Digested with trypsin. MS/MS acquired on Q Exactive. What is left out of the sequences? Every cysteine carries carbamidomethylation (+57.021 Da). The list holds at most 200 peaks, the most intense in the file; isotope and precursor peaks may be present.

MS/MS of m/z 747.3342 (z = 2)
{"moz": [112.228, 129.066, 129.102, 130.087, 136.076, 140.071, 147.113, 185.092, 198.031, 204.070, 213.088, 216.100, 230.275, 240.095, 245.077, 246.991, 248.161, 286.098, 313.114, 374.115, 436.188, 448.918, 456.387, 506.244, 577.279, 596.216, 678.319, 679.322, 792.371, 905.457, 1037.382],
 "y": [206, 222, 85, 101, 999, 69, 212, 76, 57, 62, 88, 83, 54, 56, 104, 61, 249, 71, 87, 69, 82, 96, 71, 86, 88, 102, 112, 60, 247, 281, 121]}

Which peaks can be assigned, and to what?
y1+ = 147.11 | y2+ = 248.16 | y4+ = 506.24 | y5+ = 577.28 | y6+ = 678.32 | y7+ = 792.37 | y8+ = 905.46 | b2+ = 129.07 | b3+ = 216.10 | y1-H2O+ = 129.10 | y1-NH3+ = 130.09 | b4-H2O+ = 313.11 | DE internal = 245.08 | y6+ 13C = 679.32

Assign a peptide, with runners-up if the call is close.
AGSDEELNTAEETK
Confidence: 0.99

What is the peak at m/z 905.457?
m/z 905.457 is due to y8+, that is, the last 8 residues (LNTAEETK), charge 1+.

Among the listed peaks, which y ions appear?
y1, y2, y4, y5, y6, y7 and y8.